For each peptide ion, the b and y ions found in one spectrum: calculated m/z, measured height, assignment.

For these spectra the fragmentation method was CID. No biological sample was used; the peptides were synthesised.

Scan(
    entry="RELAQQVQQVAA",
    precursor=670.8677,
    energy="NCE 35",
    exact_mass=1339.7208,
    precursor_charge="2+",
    mz_values=[260.160, 286.151, 388.219, 399.235, 413.233, 470.272, 477.262, 516.278, 541.291, 590.825, 598.331, 615.346, 626.344, 726.389, 743.405, 825.458, 871.463, 942.500, 953.516, 1055.584, 1081.575, 1180.643],
    intensity_values=[1, 1, 3, 2, 1, 5, 2, 7, 21, 100, 3, 1, 81, 3, 2, 12, 1, 1, 7, 1, 5, 1],
    annotation=["y3", "b2", "y4", "b3", "b7(2+)", "b4", "b8(2+)", "y5", "b9(2+)", "b10(2+)", "b5", "y6", "b11(2+)", "b6", "y7", "b7", "y8", "y9", "b8", "y10", "b9", "b10"]
)

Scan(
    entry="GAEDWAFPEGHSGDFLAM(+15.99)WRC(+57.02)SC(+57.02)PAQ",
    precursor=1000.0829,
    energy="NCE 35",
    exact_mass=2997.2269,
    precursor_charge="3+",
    mz_values=[315.166, 373.135, 439.684, 475.197, 559.215, 562.229, 599.252, 606.241, 630.252, 641.760, 671.278, 698.302, 722.260, 728.792, 771.836, 777.320, 802.326, 874.373, 878.361, 894.387, 901.376, 969.906, 1003.416, 1060.437, 1060.944, 1064.440, 1197.496, 1211.475, 1219.010, 1282.513, 1371.070, 1391.068, 1435.591, 1456.576, 1471.110, 1542.665, 1603.645, 1657.692, 1716.729, 1787.766, 1934.801],
    intensity_values=[47, 12, 7, 24, 25, 5, 17, 8, 34, 11, 14, 11, 36, 20, 31, 98, 26, 24, 100, 67, 41, 99, 3, 13, 13, 41, 11, 36, 28, 44, 24, 13, 10, 9, 5, 7, 8, 1, 7, 1, 1],
    annotation=["y3", "b4", "y7(2+)", "y4", "b5", "y5", "b11(2+)", "y9(2+)", "b6", "y10(2+)", "b13(2+)", "y11(2+)", "y6", "b14(2+)", "y12(2+)", "b7", "b15(2+)", "b8", "y7", "b17(2+)", "y15(2+)", "y16(2+)", "b9", "b10", "b19(2+)", "y8", "b11", "y9", "b21(2+)", "y10", "y23(2+)", "b24(2+)", "y24(2+)", "b14", "y25(2+)", "y12", "b15", "y13", "b16", "b17", "b18"]
)

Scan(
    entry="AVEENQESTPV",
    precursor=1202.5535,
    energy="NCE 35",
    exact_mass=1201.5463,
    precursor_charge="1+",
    mz_values=[403.219, 429.198, 543.241, 660.320, 671.299, 774.363, 800.342, 887.374, 903.405, 988.422, 1032.448, 1085.475, 1131.516],
    intensity_values=[1, 1, 1, 1, 4, 1, 16, 7, 1, 100, 1, 1, 1],
    annotation=["y4", "b4", "b5", "y6", "b6", "y7", "b7", "b8", "y8", "b9", "y9", "b10", "y10"]
)

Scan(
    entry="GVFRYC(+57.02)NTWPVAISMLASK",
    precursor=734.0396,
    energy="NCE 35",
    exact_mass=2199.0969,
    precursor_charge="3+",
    mz_values=[234.145, 275.157, 304.166, 305.182, 312.169, 375.215, 392.184, 418.266, 449.205, 460.267, 460.268, 499.729, 508.794, 549.307, 592.769, 601.834, 623.330, 636.339, 641.295, 652.358, 690.830, 709.379, 726.348, 749.423, 782.890, 783.361, 820.460, 826.406, 870.926, 891.926, 897.404, 919.528, 948.977, 983.987, 998.451, 1016.581, 1022.511, 1184.531, 1202.660, 1281.583, 1303.708, 1380.652, 1417.751, 1451.689, 1577.781],
    intensity_values=[2, 1, 1, 3, 1, 1, 1, 2, 1, 2, 2, 5, 89, 9, 68, 7, 2, 14, 10, 3, 11, 3, 4, 14, 12, 12, 22, 9, 3, 2, 4, 10, 10, 12, 15, 100, 2, 32, 2, 1, 1, 1, 1, 1, 1],
    annotation=["y2", "y5(2+)", "b3", "y3", "b5(2+)", "y7(2+)", "b6(2+)", "y4", "b7(2+)", "b4", "y9(2+)", "b8(2+)", "y10(2+)", "y5", "b9(2+)", "y11(2+)", "b5", "y6", "b10(2+)", "y12(2+)", "b11(2+)", "y13(2+)", "b12(2+)", "y7", "b13(2+)", "b6", "y8", "b14(2+)", "y15(2+)", "b15(2+)", "b7", "y9", "y16(2+)", "b17(2+)", "b8", "y10", "y17(2+)", "b9", "y11", "b10", "y12", "b11", "y13", "b12", "y14"]
)

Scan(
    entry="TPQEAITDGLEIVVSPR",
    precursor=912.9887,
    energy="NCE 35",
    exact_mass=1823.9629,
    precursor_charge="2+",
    mz_values=[272.172, 327.166, 359.204, 456.209, 458.272, 485.290, 527.246, 557.341, 593.327, 640.330, 649.869, 670.425, 685.388, 741.378, 799.467, 813.938, 856.405, 862.465, 969.573, 1026.510, 1084.600, 1155.553, 1185.647, 1268.637, 1298.731, 1367.705, 1369.769, 1466.774, 1498.811, 1553.806, 1626.870, 1650.859, 1723.922],
    intensity_values=[4, 1, 37, 8, 20, 1, 18, 46, 2, 22, 1, 26, 1, 7, 31, 5, 28, 17, 53, 9, 37, 14, 100, 23, 37, 14, 26, 28, 9, 5, 3, 1, 1],
    annotation=["y2", "b3", "y3", "b4", "y4", "y9(2+)", "b5", "y5", "y11(2+)", "b6", "y12(2+)", "y6", "y13(2+)", "b7", "y7", "y15(2+)", "b8", "y16(2+)", "y9", "b10", "y10", "b11", "y11", "b12", "y12", "b13", "y13", "b14", "y14", "b15", "y15", "b16", "y16"]
)

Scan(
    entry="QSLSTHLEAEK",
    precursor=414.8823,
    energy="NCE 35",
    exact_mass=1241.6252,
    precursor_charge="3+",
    mz_values=[147.113, 174.100, 216.098, 276.155, 295.163, 329.182, 347.193, 363.693, 384.206, 414.217, 448.727, 457.733, 476.235, 484.246, 514.275, 548.767, 557.791, 589.319, 654.321, 726.378, 827.426, 914.458],
    intensity_values=[3, 1, 2, 1, 2, 2, 4, 11, 3, 1, 4, 100, 5, 3, 25, 7, 13, 13, 1, 1, 1, 1],
    annotation=["y1", "y3(2+)", "b2", "y2", "y5(2+)", "b3", "y3", "y6(2+)", "b7(2+)", "y7(2+)", "b8(2+)", "y8(2+)", "y4", "b9(2+)", "y9(2+)", "b10(2+)", "y10(2+)", "y5", "b6", "y6", "y7", "y8"]
)

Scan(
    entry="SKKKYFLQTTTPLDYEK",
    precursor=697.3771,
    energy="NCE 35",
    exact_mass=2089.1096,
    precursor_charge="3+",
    mz_values=[216.134, 276.155, 318.197, 334.169, 344.229, 382.695, 391.732, 433.219, 439.219, 448.274, 472.324, 512.303, 534.266, 554.246, 562.827, 598.296, 613.351, 635.388, 654.838, 663.874, 667.330, 712.401, 728.372, 764.383, 768.943, 782.456, 809.904, 826.456, 865.430, 873.951, 895.540, 907.988, 937.999, 966.478, 972.509, 1023.599, 1067.526, 1124.646, 1195.584, 1225.694, 1308.668, 1326.742, 1423.794, 1455.737, 1618.800],
    intensity_values=[5, 2, 1, 1, 2, 7, 2, 4, 21, 10, 4, 47, 1, 28, 21, 4, 23, 4, 42, 83, 6, 1, 1, 100, 3, 9, 6, 43, 53, 18, 18, 14, 84, 41, 26, 9, 51, 2, 5, 1, 2, 2, 1, 1, 1],
    annotation=["b2", "y2", "b5(2+)", "y5(2+)", "b3", "y6(2+)", "b6(2+)", "y7(2+)", "y3", "b7(2+)", "b4", "b8(2+)", "y9(2+)", "y4", "b9(2+)", "y10(2+)", "b10(2+)", "b5", "y11(2+)", "b11(2+)", "y5", "b12(2+)", "y12(2+)", "y6", "b13(2+)", "b6", "y13(2+)", "b14(2+)", "y7", "y14(2+)", "b7", "b15(2+)", "y15(2+)", "y8", "b16(2+)", "b8", "y9", "b9", "y10", "b10", "y11", "b11", "b12", "y12", "y13"]
)

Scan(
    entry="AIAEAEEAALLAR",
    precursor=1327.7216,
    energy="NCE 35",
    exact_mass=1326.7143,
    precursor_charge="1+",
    mz_values=[385.208, 456.245, 472.324, 543.361, 585.288, 614.398, 714.330, 743.441, 785.368, 856.405, 872.484, 943.521, 969.489, 1072.563, 1082.573, 1143.600, 1153.610, 1256.684],
    intensity_values=[1, 2, 5, 6, 7, 45, 7, 54, 21, 35, 5, 100, 20, 8, 6, 11, 2, 3],
    annotation=["b4", "b5", "y4", "y5", "b6", "y6", "b7", "y7", "b8", "b9", "y8", "y9", "b10", "y10", "b11", "y11", "b12", "y12"]
)

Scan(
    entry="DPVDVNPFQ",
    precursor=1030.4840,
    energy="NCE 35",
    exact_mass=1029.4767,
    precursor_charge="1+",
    mz_values=[294.145, 312.155, 391.198, 427.182, 505.241, 526.251, 604.309, 640.294, 719.336, 737.346, 818.404, 884.415, 915.457],
    intensity_values=[2, 6, 18, 12, 32, 24, 4, 100, 9, 6, 3, 46, 6],
    annotation=["y2", "b3", "y3", "b4", "y4", "b5", "y5", "b6", "y6", "b7", "y7", "b8", "y8"]
)

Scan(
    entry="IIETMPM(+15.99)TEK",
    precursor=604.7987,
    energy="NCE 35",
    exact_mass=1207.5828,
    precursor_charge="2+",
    mz_values=[227.175, 276.155, 311.149, 356.218, 376.669, 377.203, 427.193, 457.266, 491.715, 524.238, 548.257, 588.306, 621.291, 685.359, 752.332, 832.394, 853.379, 933.442, 982.422, 1062.485, 1095.506],
    intensity_values=[21, 7, 2, 20, 3, 15, 4, 13, 23, 2, 19, 13, 5, 1, 10, 7, 48, 7, 100, 8, 3],
    annotation=["b2", "y2", "y5(2+)", "b3", "y6(2+)", "y3", "y7(2+)", "b4", "y8(2+)", "y4", "y9(2+)", "b5", "y5", "b6", "y6", "b7", "y7", "b8", "y8", "b9", "y9"]
)

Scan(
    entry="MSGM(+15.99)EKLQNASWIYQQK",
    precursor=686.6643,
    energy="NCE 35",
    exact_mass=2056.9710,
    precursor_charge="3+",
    mz_values=[219.080, 275.171, 276.101, 340.192, 397.183, 403.230, 423.137, 433.232, 461.212, 476.748, 512.267, 518.234, 552.179, 553.752, 566.293, 569.288, 597.268, 633.317, 679.377, 680.274, 689.859, 690.308, 793.358, 818.428, 828.381, 865.457, 891.946, 892.411, 920.457, 921.417, 952.489, 956.440, 963.973, 1023.526, 1035.460, 1106.497, 1137.569, 1193.529, 1379.608, 1492.692, 1782.884],
    intensity_values=[5, 10, 13, 4, 9, 18, 10, 15, 13, 23, 31, 22, 31, 68, 87, 37, 41, 74, 67, 69, 6, 6, 38, 20, 51, 77, 20, 33, 56, 38, 76, 100, 41, 18, 9, 11, 12, 16, 1, 1, 1],
    annotation=["b2", "y2", "b3", "y5(2+)", "b7(2+)", "y3", "b4", "y6(2+)", "b8(2+)", "y7(2+)", "y8(2+)", "b9(2+)", "b5", "b10(2+)", "y4", "y9(2+)", "b11(2+)", "y10(2+)", "y5", "b6", "y11(2+)", "b12(2+)", "b7", "y13(2+)", "b14(2+)", "y6", "y14(2+)", "b15(2+)", "y15(2+)", "b8", "y7", "b16(2+)", "y16(2+)", "y8", "b9", "b10", "y9", "b11", "b12", "b13", "y14"]
)